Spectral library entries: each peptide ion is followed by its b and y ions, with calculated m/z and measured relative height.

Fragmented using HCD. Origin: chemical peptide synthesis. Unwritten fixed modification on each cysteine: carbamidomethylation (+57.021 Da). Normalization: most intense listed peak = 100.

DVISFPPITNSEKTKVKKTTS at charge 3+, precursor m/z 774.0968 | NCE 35
```
(106.0499 3%) [y1]
(215.1026 56%) [b2]
(308.1452 1%) [y3]
(328.1867 17%) [b3]
(415.2187 8%) [b4]
(436.2402 15%) [y4]
(564.3351 11%) [y5]
(663.4036 5%) [y6]
(765.3959 6%) [b14++]
(831.4753 22%) [y15++]
(880.0016 100%) [y16++]
(892.5462 4%) [y8]
(953.5358 5%) [y17++]
(997.0519 6%) [y18++]
(1053.5939 4%) [y19++]
```

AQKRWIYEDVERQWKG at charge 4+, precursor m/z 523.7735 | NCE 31
```
(200.1030 19%) [b2]
(204.1343 9%) [y2]
(335.6928 6%) [b5++]
(337.6903 3%) [y5++]
(392.2348 13%) [b6++]
(451.7458 41%) [y7++]
(473.7665 5%) [b7++]
(509.2592 22%) [y8++]
(538.2878 4%) [b8++]
(568.2935 23%) [b13+++]
(573.7805 23%) [y9++]
(588.9654 13%) [y13+++]
(595.8013 30%) [b9++]
(630.3199 23%) [b14+++]
(631.6637 100%) [y14+++]
(645.3355 5%) [b10++]
(655.3122 59%) [y10++]
(674.3499 31%) [y15+++]
(783.4624 6%) [b6]
(851.9366 27%) [b13++]
```

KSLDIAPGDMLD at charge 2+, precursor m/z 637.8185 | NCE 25
```
(134.0448 11%) [y1]
(216.1343 1%) [b2]
(247.1288 45%) [y2]
(329.2183 2%) [b3]
(378.1693 5%) [y3]
(444.2453 6%) [b4]
(449.2375 13%) [b9++]
(514.7577 21%) [b10++]
(550.2177 1%) [y5]
(557.3293 36%) [b5]
(571.2997 21%) [b11++]
(628.3665 74%) [b6]
(647.2705 78%) [y6]
(718.3076 30%) [y7]
(725.4192 2%) [b7]
(782.4407 2%) [b8]
(831.3917 1%) [y8]
(897.4677 43%) [b9]
(1028.5081 100%) [b10]
(1141.5922 2%) [b11]
```

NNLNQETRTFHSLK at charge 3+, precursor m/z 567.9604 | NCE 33
```
(147.1128 19%) [y1]
(229.0931 35%) [b2]
(260.1969 11%) [y2]
(342.1772 10%) [b3]
(347.2289 22%) [y3]
(444.7561 3%) [y7++]
(456.2201 2%) [b4]
(484.2878 8%) [y4]
(495.2800 21%) [y8++]
(559.8013 16%) [y9++]
(623.8306 36%) [y10++]
(631.3562 3%) [y5]
(678.3262 2%) [b11++]
(680.8521 100%) [y11++]
(721.8422 2%) [b12++]
(732.4039 4%) [y6]
(737.3940 75%) [y12++]
(778.3842 2%) [b13++]
(794.4155 14%) [y13++]
(888.5050 2%) [y7]
(989.5527 3%) [y8]
(1118.5953 3%) [y9]
```

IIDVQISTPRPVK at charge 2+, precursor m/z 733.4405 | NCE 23
```
(147.1128 15%) [y1]
(227.1754 24%) [b2]
(342.2024 61%) [b3]
(343.2340 10%) [y3]
(441.2708 28%) [b4]
(513.3087 8%) [y9++]
(562.3271 2%) [b10++]
(562.8430 38%) [y10++]
(569.3293 41%) [b5]
(596.3879 51%) [y5]
(620.3564 60%) [y11++]
(660.3877 2%) [b12++]
(676.8984 24%) [y12++]
(682.4134 31%) [b6]
(697.4355 22%) [y6]
(769.4454 8%) [b7]
(784.4676 100%) [y7]
(870.4931 3%) [b8]
(897.5516 58%) [y8]
(1025.6102 59%) [y9]
(1123.6470 7%) [b10]
(1124.6786 12%) [y10]
(1239.7056 32%) [y11]
(1319.7682 8%) [b12]
```

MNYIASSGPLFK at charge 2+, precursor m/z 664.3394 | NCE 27
```
(147.1128 6%) [y1]
(246.0907 57%) [b2]
(294.1812 5%) [y2]
(409.1540 56%) [b3]
(504.3181 5%) [y4]
(522.2381 5%) [b4]
(561.3395 10%) [y5]
(593.2752 2%) [b5]
(648.3715 12%) [y6]
(735.4036 36%) [y7]
(806.4407 100%) [y8]
(919.5247 41%) [y9]
(1082.5880 35%) [y10]
(1196.6310 10%) [y11]
```

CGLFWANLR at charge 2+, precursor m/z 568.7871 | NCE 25
```
(175.1190 5%) [y1]
(218.0594 37%) [b2]
(288.2030 3%) [y2]
(330.1848 1%) [y5++]
(331.1435 85%) [b3]
(402.2459 12%) [y3]
(403.7190 3%) [y6++]
(460.2610 1%) [y7++]
(473.2831 42%) [y4]
(478.2119 15%) [b4]
(659.3624 84%) [y5]
(664.2912 7%) [b5]
(735.3283 3%) [b6]
(806.4308 100%) [y6]
(919.5148 20%) [y7]
(962.4553 1%) [b8]
(976.5363 9%) [y8]
```

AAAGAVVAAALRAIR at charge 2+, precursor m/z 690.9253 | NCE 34
```
(143.0815 24%) [b2]
(175.1190 100%) [y1]
(214.1186 10%) [b3]
(271.1401 47%) [b4]
(288.2030 6%) [y2]
(342.1772 78%) [b5]
(359.2401 16%) [y3]
(385.7534 4%) [y7++]
(421.2720 9%) [y8++]
(441.2456 48%) [b6]
(470.8062 13%) [y9++]
(511.8089 1%) [b12++]
(515.3412 5%) [y4]
(520.3404 14%) [y10++]
(540.3140 18%) [b7]
(547.3275 1%) [b13++]
(555.8589 8%) [y11++]
(584.3697 25%) [y12++]
(619.8882 46%) [y13++]
(628.4253 4%) [y5]
(655.4068 14%) [y14++]
(699.4624 9%) [y6]
(770.4995 13%) [y7]
(841.5366 27%) [y8]
(866.5094 1%) [b11]
(940.6050 32%) [y9]
(1039.6735 13%) [y10]
(1093.6477 10%) [b13]
(1110.7106 3%) [y11]
(1167.7321 5%) [y12]
(1206.7317 27%) [b14]
(1238.7692 2%) [y13]
```

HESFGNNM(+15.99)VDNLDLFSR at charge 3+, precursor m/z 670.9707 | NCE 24
```
(175.1190 8%) [y1]
(262.1510 17%) [y2]
(267.1088 8%) [b2]
(336.6404 2%) [b6++]
(354.1408 4%) [b3]
(375.7109 1%) [y6++]
(393.6619 24%) [b7++]
(409.2194 24%) [y3]
(432.7323 2%) [y7++]
(467.1796 100%) [b8++]
(501.2092 7%) [b4]
(516.7138 6%) [b9++]
(522.3035 19%) [y4]
(539.7800 6%) [y9++]
(558.2307 9%) [b5]
(574.2273 6%) [b10++]
(613.2977 9%) [y10++]
(631.2488 5%) [b11++]
(637.3304 58%) [y5]
(672.2736 16%) [b6]
(687.7908 29%) [b12++]
(745.3043 4%) [b13++]
(750.4145 19%) [y6]
(786.3165 30%) [b7]
(864.4574 24%) [y7]
(933.3519 25%) [b8]
(979.4843 74%) [y8]
(1032.4204 5%) [b9]
(1078.5527 28%) [y9]
(1147.4473 3%) [b10]
(1261.4902 4%) [b11]
```

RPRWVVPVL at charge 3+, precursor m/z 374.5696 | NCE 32
```
(132.1019 36%) [y1]
(205.6348 7%) [b3++]
(254.1611 2%) [b2]
(298.6744 16%) [b4++]
(348.2086 59%) [b5++]
(397.7428 100%) [b6++]
(410.2623 5%) [b3]
(446.2692 56%) [b7++]
(495.8034 7%) [b8++]
(695.4100 8%) [b5]
(794.4784 9%) [b6]
(891.5312 3%) [b7]
```

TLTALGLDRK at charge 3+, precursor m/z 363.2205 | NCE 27
```
(147.1128 21%) [y1]
(152.1106 8%) [y2++]
(215.1390 24%) [b2]
(266.1661 2%) [y4++]
(294.6768 10%) [y5++]
(303.2139 13%) [y2]
(351.2189 43%) [y6++]
(386.7374 16%) [y7++]
(418.2408 18%) [y3]
(437.2613 53%) [y8++]
(493.8033 9%) [y9++]
(531.3250 11%) [y4]
(588.3464 100%) [y5]
(701.4304 59%) [y6]
(772.4676 14%) [y7]
```

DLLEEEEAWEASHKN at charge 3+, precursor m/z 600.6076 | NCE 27
```
(133.0608 6%) [y1]
(229.1183 44%) [b2]
(261.1557 5%) [y2]
(342.2024 9%) [b3]
(398.2146 3%) [y3]
(436.2065 2%) [y7++]
(471.2449 2%) [b4]
(471.7250 2%) [y8++]
(485.2467 5%) [y4]
(536.2463 3%) [y9++]
(556.2838 8%) [y5]
(600.7676 7%) [y10++]
(665.2889 32%) [y11++]
(685.3264 8%) [y6]
(729.3301 2%) [b6]
(729.8102 66%) [y12++]
(786.3522 100%) [y13++]
(871.4057 9%) [y7]
(942.4428 5%) [y8]
(1071.4854 3%) [y9]
(1200.5280 1%) [y10]
(1329.5706 1%) [y11]
```

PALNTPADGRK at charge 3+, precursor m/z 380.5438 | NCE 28
```
(147.1128 40%) [y1]
(169.0972 40%) [b2]
(180.6213 13%) [y3++]
(282.1812 22%) [b3]
(322.1797 88%) [y6++]
(360.2354 32%) [y3]
(396.2242 31%) [b4]
(475.2623 45%) [y4]
(486.2671 12%) [y9++]
(497.2592 22%) [b10++]
(497.2718 22%) [b5]
(521.7856 34%) [y10++]
(546.2994 68%) [y5]
(643.3522 100%) [y6]
(744.3999 13%) [y7]
```

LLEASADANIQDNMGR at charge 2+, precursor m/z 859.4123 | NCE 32
```
(175.1190 12%) [y1]
(227.1754 96%) [b2]
(232.1404 18%) [y2]
(356.2180 33%) [b3]
(363.1809 10%) [y3]
(427.2551 11%) [b4]
(477.2238 70%) [y4]
(514.2871 5%) [b5]
(592.2508 29%) [y5]
(700.3512 3%) [b7]
(720.3093 63%) [y6]
(771.3883 4%) [b8]
(833.3934 37%) [y7]
(885.4312 3%) [b9]
(947.4363 54%) [y8]
(998.5153 3%) [b10]
(1018.4734 95%) [y9]
(1133.5004 100%) [y10]
(1204.5375 72%) [y11]
(1291.5696 88%) [y12]
(1362.6067 54%) [y13]
(1491.6493 33%) [y14]
```